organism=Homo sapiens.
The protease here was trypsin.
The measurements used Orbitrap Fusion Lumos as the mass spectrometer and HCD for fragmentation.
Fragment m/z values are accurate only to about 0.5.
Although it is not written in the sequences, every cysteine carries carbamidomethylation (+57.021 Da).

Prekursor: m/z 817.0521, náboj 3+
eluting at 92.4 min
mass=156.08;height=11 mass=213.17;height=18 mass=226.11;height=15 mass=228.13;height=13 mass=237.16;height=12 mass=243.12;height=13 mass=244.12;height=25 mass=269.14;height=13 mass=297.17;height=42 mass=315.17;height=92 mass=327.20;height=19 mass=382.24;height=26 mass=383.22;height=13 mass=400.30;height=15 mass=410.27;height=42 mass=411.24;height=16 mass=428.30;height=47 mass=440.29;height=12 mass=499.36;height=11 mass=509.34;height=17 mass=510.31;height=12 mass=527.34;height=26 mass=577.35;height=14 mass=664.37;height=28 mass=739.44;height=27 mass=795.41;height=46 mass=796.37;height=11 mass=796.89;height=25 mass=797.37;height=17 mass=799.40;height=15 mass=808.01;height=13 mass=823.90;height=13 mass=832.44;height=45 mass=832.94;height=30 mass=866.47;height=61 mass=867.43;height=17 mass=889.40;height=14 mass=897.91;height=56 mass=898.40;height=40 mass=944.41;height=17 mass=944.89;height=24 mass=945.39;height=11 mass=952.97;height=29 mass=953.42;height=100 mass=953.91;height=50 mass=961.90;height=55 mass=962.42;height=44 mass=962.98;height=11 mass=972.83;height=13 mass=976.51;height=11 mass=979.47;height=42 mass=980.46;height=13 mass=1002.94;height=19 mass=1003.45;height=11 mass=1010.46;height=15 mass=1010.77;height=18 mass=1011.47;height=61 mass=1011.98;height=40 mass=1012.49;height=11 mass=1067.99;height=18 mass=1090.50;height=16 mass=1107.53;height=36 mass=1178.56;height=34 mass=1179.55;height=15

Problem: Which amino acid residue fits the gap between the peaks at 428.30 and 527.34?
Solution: Subtraction gives 99.04, which matches the residue mass of valine (V) (99.07).

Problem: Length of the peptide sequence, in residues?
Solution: Residue count: 23.

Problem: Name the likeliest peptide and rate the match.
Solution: ENALVQMADGNQAQLAMSHLNGH (confident, 99%)

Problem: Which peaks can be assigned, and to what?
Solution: y1 (156.08), y2 (213.17), b2-H2O (226.11), b2 (244.12), b3-H2O (297.17), b3 (315.17), y3 (327.20), a4 (400.30), b4-H2O (410.27), b4 (428.30), y4 (440.29), a5 (499.36), b5-H2O (509.34), b5 (527.34), y5 (577.35), y6 (664.37), y14++ (739.44), y7 (795.41), y7 isotope (796.37), y15++ (796.89), y16++ (832.44), y8 (866.47), y8 isotope (867.43), y17++ (897.91), y18-H2O++ (952.97), y18++ (961.90), y9 (979.47), y9 isotope (980.46), y19++ (1011.47), y20++ (1067.99), y10 (1107.53), y11 (1178.56), y11 isotope (1179.55)